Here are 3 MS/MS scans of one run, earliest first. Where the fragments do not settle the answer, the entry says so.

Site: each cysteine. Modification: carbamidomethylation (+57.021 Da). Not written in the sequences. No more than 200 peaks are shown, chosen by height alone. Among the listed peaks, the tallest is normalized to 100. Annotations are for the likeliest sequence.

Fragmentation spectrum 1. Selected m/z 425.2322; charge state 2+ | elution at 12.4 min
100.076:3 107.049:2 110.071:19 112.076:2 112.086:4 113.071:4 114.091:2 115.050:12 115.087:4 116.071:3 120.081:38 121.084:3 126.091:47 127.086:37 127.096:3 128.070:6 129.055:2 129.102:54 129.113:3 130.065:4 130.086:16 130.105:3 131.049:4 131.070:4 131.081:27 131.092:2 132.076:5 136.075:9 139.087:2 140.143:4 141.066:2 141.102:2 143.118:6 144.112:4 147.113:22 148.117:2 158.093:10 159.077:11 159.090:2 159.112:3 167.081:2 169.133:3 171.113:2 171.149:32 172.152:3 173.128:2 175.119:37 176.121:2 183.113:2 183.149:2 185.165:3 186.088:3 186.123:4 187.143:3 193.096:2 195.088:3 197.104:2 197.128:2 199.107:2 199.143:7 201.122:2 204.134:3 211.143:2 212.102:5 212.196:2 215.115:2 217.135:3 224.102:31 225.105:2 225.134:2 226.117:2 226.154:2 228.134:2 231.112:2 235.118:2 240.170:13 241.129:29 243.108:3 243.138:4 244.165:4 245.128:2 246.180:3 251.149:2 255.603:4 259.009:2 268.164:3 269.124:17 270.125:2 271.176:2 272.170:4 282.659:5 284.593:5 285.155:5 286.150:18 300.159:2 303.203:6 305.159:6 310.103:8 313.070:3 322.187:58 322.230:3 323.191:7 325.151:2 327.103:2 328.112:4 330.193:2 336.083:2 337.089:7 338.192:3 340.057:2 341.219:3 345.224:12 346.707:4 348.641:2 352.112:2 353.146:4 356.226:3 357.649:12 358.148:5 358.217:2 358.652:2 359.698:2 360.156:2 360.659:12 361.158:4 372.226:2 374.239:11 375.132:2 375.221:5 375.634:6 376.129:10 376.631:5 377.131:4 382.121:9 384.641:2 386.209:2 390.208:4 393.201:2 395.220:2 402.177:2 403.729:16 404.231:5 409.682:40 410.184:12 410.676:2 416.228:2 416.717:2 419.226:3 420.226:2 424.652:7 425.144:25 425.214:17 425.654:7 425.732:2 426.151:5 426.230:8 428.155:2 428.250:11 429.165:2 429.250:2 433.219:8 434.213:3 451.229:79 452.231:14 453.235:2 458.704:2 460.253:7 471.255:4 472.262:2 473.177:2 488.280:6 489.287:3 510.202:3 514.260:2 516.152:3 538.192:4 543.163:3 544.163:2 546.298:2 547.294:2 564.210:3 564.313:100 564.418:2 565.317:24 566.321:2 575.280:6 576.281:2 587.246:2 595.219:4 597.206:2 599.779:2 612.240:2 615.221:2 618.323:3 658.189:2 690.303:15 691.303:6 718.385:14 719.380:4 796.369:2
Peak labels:
175.12 y1 +R
322.19 y2 +F
451.23 y3 +E
564.31 y4 +I
282.66 y4++
115.05 b2 +GG
285.16 b3 +K[+42.0106]
158.09 y1-NH3
305.16 y2-NH3
433.22 y3-H2O
546.30 y4-H2O
341.22 int(GK[+42.0106]I)
112.09 immonium R-NH3
120.08 immonium F
126.09 immonium K(ac)-NH3
129.11 immonium R
143.12 immonium K(ac)
121.08 immonium F 13C
127.10 immonium K(ac)-NH3 13C
176.12 y1 13C
323.19 y2 13C
452.23 y3 13C
453.24 y3 13C2
565.32 y4 13C
566.32 y4 13C2
Assignment: GGK[+42.0106]IEFR selected as M+1
How sure: highly likely, 90%
Other contenders: -

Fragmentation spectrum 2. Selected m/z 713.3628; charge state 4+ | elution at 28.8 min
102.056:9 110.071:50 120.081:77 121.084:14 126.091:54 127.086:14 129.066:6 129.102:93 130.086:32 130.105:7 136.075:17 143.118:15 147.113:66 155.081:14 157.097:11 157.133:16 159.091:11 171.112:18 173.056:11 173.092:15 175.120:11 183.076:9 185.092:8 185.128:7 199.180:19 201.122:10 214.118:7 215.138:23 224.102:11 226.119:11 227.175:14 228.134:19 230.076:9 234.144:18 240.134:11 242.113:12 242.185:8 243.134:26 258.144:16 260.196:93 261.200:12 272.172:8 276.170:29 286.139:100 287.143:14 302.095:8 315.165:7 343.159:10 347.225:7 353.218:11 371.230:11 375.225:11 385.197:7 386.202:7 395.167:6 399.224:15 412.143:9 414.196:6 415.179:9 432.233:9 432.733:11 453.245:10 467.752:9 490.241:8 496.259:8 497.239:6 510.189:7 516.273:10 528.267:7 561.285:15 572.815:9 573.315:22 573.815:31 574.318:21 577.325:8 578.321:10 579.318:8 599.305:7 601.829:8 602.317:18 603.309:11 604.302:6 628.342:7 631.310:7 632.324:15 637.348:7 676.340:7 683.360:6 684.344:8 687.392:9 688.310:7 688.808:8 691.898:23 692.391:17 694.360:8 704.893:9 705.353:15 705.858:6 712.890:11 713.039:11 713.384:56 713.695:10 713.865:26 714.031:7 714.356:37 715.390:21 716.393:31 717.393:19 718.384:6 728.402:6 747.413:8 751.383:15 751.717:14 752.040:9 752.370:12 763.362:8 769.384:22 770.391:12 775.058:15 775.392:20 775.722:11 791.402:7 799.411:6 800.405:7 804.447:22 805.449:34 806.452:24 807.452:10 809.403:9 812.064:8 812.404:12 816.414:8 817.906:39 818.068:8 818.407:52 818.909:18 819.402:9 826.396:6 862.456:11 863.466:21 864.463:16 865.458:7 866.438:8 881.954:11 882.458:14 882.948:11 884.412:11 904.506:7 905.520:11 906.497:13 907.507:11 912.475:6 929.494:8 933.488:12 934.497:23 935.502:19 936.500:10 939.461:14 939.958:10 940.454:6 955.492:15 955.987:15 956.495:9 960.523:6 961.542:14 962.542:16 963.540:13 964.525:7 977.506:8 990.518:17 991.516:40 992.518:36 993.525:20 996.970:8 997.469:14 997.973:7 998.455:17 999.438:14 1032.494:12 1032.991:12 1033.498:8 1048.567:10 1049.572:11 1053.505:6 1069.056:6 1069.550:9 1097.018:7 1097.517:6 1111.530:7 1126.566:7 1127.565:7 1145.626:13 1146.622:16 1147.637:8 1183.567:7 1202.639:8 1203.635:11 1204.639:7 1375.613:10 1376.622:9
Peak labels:
147.11 y1 +K
260.20 y2 +I
375.23 y3 +D
561.29 y5 +AD
632.32 y6 +A
769.38 y7 +H
385.20 y7++
884.41 y8 +D
998.46 y9 +N
1111.53 y10 +I
818.41 y15++
882.46 y16++ +K
694.36 y19+++ +GIF
1069.55 y20++ +G
1126.57 y21++ +N
751.38 y21+++
775.06 y22+++ +A
173.06 b2 +GD
286.14 b3 +L
399.22 b4 +L
528.27 b5 +E
599.31 b6 +A
129.10 y1-H2O
130.09 y1-NH3
242.19 y2-H2O
809.40 y15-H2O++
258.14 a3
371.23 a4
228.13 int(GGI)
343.16 int(IND)
395.17 int(DHAA)
414.20 int(AIND)
415.18 int(ADDI)
102.06 immonium E
110.07 immonium H
120.08 immonium F
121.08 immonium F 13C
130.11 y1-H2O 13C
261.20 y2 13C
287.14 b3 13C
751.72 y21+++ 13C
770.39 y7 13C
775.39 y22+++ 13C
775.72 y22+++ 13C2
818.91 y15++ 13C
Assignment: GDLLEANGGIFKPQGK[+43.0058]AINDHAADDIK
How sure: more likely than not, 65%
Other contenders: -

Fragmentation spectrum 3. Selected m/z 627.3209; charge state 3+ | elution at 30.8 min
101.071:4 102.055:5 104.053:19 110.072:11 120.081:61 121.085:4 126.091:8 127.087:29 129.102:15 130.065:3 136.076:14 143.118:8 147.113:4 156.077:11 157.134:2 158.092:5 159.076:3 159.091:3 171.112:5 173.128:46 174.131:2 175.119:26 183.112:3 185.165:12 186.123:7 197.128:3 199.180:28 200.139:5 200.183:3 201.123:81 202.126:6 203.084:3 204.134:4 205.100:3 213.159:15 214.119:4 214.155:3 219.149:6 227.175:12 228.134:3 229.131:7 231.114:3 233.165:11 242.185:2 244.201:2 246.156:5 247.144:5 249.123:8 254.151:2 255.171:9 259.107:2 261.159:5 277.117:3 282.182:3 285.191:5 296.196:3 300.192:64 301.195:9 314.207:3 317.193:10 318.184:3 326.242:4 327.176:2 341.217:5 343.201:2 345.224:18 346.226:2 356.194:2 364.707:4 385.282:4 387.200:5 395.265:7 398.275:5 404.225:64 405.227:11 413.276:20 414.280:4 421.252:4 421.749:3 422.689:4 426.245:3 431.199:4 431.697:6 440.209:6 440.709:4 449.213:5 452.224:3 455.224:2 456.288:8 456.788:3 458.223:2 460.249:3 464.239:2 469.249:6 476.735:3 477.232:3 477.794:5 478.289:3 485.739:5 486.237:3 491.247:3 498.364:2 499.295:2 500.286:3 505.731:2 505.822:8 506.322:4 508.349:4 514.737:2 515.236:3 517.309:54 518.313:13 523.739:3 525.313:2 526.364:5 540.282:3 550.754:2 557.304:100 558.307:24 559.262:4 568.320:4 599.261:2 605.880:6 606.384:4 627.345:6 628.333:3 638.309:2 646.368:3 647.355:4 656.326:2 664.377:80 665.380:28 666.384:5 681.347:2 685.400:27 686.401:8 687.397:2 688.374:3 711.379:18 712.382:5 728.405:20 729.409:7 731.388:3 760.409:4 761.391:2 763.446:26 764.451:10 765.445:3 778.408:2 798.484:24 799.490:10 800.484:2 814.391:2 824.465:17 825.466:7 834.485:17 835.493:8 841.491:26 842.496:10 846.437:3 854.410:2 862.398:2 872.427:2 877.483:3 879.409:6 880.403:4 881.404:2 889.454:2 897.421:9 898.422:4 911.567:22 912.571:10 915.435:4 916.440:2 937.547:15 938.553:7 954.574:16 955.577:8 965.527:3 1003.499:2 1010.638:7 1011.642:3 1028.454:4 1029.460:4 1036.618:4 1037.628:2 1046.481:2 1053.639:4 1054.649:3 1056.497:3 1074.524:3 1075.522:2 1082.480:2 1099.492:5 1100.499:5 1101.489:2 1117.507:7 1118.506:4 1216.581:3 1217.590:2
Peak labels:
175.12 y1 +R
246.16 y2 +A
317.19 y3 +A
404.23 y4 +S
517.31 y5 +L
664.38 y6 +F
763.45 y7 +V
834.49 y8 +A
965.53 y9 +M
681.35 y13++
277.12 b2 +EF
814.39 b7
915.44 b8 +T
458.22 b8++
1046.48 b9 +M
523.74 b9++
1117.51 b10 +A
559.26 b10++
1216.58 b11 +V
158.09 y1-NH3
229.13 y2-NH3
387.20 y4-NH3
499.30 y5-H2O
500.29 y5-NH3
646.37 y6-H2O
647.36 y6-NH3
259.11 b2-H2O
638.31 b5-H2O
897.42 b8-H2O
449.21 b8-H2O++
1028.45 b9-H2O
514.74 b9-H2O++
1099.49 b10-H2O
102.06 a1
249.12 a2
318.18 int(AVF)
104.05 immonium M
110.07 immonium H
120.08 immonium F
121.09 immonium F 13C
405.23 y4 13C
518.31 y5 13C
665.38 y6 13C
666.38 y6 13C2
764.45 y7 13C
835.49 y8 13C
898.42 b8-H2O 13C
916.44 b8 13C
1029.46 b9-H2O 13C
1100.50 b10-H2O 13C
1118.51 b10 13C
1217.59 b11 13C
Assignment: EFAK[+43.0058]HGTTMAVFLSAAR
How sure: highly likely, 85%
Other contenders: -

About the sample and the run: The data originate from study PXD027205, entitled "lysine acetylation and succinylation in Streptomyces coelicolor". Material from Streptomyces coelicolor was analysed. The study maps lysine acetylation and succinylation in Streptomyces coelicolor and tests how deleting the sirtuin-type deacylases CobB1 and CobB2 changes them. Wild type was profiled for the acetylome, and wild type, ∆SccobB1 and ∆SccobB2 were quantified in three biological replicates after antibody enrichment of acetylated or succinylated peptides. Mycelium from TSB with 50 mM glucose was lysed in urea buffer with deacetylase inhibitors, TCA-precipitated and trypsin-digested. Acetyl- or succinyl-lysine peptides were enriched with antibody beads and run by nanoLC-MS/MS, data-dependent top 20, on a Q Exactive Orbitrap. The sample: strain: M145; material: mycelium cells; medium: TSB with 50 mM glucose; time: log phase, 2 days. Digestion: trypsin. Setup: Q Exactive HF-X, HCD.